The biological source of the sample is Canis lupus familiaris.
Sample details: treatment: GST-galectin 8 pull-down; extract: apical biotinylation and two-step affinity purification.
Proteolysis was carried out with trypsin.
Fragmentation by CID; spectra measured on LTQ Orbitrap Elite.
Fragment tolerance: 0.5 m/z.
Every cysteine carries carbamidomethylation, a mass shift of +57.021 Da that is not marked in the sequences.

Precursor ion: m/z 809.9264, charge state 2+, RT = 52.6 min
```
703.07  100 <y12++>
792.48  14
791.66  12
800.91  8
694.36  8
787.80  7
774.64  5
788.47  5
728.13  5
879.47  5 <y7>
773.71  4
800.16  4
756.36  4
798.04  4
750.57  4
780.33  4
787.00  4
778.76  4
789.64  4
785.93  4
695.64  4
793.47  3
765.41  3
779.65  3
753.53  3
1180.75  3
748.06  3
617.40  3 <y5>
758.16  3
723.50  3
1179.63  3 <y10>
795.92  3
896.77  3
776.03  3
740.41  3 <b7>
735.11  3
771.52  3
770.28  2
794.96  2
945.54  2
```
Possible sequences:
- ITPQSNVDFDLTLR, probability 0.90
Mass error: +1.2 ppm
Intensity explained: 42%
Bonds covered: 4 of 13
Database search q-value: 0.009
Source protein: Methyltransferase-like 26 (METTL26, A0A8P0NKP5)
Protein's organism: Canis lupus
Order taken from the database: I1-T2, P3-Q4, S5-V7, D8-F9, D10-R14